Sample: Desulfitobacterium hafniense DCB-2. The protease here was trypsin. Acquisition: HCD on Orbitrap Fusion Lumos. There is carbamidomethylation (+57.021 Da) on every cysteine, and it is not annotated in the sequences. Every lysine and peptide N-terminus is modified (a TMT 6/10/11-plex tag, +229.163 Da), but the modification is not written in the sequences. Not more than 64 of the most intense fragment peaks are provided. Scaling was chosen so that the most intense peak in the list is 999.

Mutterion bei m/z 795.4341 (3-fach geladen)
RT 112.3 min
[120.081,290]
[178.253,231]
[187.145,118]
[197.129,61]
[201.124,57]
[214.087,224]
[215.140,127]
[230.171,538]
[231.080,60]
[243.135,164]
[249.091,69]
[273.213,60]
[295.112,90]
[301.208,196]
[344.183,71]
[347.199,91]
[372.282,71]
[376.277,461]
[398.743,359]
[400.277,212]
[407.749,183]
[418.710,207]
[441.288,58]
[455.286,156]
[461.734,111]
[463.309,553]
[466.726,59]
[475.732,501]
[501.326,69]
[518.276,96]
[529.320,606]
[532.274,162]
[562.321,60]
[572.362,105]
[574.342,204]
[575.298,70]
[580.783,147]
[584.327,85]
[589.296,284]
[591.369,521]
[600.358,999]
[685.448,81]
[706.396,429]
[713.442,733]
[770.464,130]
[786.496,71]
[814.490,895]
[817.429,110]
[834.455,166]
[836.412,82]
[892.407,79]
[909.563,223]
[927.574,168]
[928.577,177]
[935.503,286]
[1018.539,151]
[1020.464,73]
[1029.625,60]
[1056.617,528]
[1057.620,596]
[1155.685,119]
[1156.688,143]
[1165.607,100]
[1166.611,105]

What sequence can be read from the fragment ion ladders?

Precursor: m/z 795.4341; charge: 3+; neutral mass: 2383.280 Da.

y-ion ladder, read starting at the C-terminus, from H2O plus a proton (19.018):
y1 376.277: +357.259 = K(+229.16)
y2 463.309: +87.032 = S
y3 591.369: +128.060 = Q
y4 706.396: +115.027 = D
y5 834.455: +128.059 = Q
y6 935.503: +101.048 = T
Beyond the last y ion, up to the whole peptide (MH+): 1448.78 = a stretch of undetermined residues

b series, reading in from the N-terminus, initial value a proton (1.007):
b1 301.208: +300.201 = A with the terminal +229.16
b2 400.277: +99.069 = V
b3 529.320: +129.043 = E
b4 600.358: +71.038 = A
b5 713.442: +113.084 = L/I
b6 814.490: +101.048 = T
b7 927.574: +113.084 = L/I
b8 1056.617: +129.043 = E
b9 1155.685: +99.068 = V

b 1155.685 plus y 935.503 differs from the neutral mass plus two protons by 294.11 = a gap that fits F + M(+15.99), or M + Y (order open)

That gives AVEALTLEV(294.11 Da)TQDQSK; these steps do not settle the rest. Read L as L or I.

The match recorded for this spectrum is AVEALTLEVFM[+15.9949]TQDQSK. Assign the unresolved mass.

The gap of 294.11 is FM[+15.9949], calculated 294.104.
Calculated mass 2383.271 Da; observed 2383.280 Da.

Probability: 0.99
Peak annotations: 120.081: imm F, 187.145: internal-LT-CO, 197.129: internal-LT-H2O, 215.140: internal-LT, 230.171: whole tag, 231.080: internal-M[+15.9949]T-H2O, 243.135: internal-LE, 249.091: internal-M[+15.9949]T, 273.213: a1, 295.112: internal-FM[+15.9949], 301.208: b1, 344.183: internal-TLE, 372.282: a2, 376.277: y1, 400.277: b2, 463.309: y2, 501.326: a3, 529.320: b3, 572.362: a4, 574.342: y3-NH3, 591.369: y3, 600.358: b4, 685.448: a5, 706.396: y4, 713.442: b5, 786.496: a6, 814.490: b6, 817.429: y5-NH3, 834.455: y5, 909.563: b7-H2O, 927.574: b7, 928.577: b7 isotope, 935.503: y6, 1018.539: y7-CH4SO, 1056.617: b8, 1057.620: b8 isotope, 1155.685: b9, 1156.688: b9 isotope, 1165.607: y8-CH4SO, 1166.611: y8-CH4SO isotope